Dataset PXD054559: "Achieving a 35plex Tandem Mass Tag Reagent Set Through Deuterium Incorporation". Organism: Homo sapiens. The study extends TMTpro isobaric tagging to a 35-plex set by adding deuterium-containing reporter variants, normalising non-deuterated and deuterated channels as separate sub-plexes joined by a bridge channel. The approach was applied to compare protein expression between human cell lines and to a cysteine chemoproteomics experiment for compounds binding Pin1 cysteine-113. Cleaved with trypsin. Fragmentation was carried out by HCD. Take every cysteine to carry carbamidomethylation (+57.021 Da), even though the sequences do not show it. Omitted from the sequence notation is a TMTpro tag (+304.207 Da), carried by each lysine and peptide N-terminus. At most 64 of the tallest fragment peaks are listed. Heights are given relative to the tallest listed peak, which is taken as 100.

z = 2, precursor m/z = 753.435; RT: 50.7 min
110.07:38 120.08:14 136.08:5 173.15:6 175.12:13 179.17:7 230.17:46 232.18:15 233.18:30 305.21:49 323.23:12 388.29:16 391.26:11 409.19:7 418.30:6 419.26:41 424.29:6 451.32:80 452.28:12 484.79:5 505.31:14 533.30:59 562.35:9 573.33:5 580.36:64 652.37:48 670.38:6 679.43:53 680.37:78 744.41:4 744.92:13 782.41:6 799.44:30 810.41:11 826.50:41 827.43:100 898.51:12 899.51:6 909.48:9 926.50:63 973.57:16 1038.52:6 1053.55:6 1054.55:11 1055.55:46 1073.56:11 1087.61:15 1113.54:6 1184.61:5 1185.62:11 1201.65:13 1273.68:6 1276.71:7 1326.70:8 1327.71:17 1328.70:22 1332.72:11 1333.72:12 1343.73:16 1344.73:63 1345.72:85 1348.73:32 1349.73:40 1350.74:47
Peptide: NNFFVEK [near certain, 99%]
Molecular formula: C58[13C]14H110N12[15N]4O18 | Calculated mass: 1504.8535 Da | Explained intensity: 57% | Cleavages seen: 6 of 6 | Species: Homo sapiens | Observed mass: 1504.855 Da | Order not fixed by the main ion series: none
Fragment annotation: 120.08: imm. F, 305.21: cleaved tag, 391.26: a1+, 409.19: int. NFF, 419.26: b1+, 451.32: y1+, 505.31: a2+, 533.30: b2+, 562.35: y2-H2O+, 580.36: y2+, 652.37: a3+, 679.43: y3+, 680.37: b3+, 744.92: precursor-NH3++, 799.44: a4+, 810.41: b4-NH3+, 826.50: y4+, 827.43: b4+, 898.51: a5+, 909.48: b5-NH3+, 926.50: b5+, 973.57: y5+, 1038.52: b6-NH3+, 1055.55: b6+, 1087.61: y6+